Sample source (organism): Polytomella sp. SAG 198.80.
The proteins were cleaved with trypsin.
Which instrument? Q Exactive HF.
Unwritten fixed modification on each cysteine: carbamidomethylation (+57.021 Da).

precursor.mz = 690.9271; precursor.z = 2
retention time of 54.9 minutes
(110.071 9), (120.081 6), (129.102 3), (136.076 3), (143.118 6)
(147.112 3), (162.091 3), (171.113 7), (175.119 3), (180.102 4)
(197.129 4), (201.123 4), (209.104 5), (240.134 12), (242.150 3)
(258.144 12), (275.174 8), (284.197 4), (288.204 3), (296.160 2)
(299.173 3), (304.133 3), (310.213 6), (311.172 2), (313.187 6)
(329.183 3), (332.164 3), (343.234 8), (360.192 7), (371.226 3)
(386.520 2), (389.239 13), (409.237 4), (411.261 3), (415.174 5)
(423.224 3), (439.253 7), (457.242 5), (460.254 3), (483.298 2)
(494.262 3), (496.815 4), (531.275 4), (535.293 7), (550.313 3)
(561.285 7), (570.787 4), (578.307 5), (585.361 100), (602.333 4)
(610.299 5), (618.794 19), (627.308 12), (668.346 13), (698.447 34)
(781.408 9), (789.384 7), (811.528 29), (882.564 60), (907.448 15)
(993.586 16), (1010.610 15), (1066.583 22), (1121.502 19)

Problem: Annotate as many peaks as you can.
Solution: y1 (147.112) | y3 (389.239) | y5 (585.361) | y6 (698.447) | y7 (811.528) | y8 (882.564) | b2 (201.123) | b3 (258.144) | b4 (371.226) | y1-H2O (129.102) | y9-H2O^2+ (496.815) | b3-H2O (240.134) | a4 (343.234) | GL-CO internal (143.118) | GL internal (171.113) | PV internal (197.129) | LQ internal (242.150) | GLQ internal (299.173) | LPV internal (310.213) | LQA internal (313.187) | PVLE internal (439.253)

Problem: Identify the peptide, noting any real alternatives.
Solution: ISGLQALLPVLEK (very strong)

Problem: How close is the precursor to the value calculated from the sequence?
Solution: With a calculated m/z of 690.9267, the error comes to +0.6 ppm.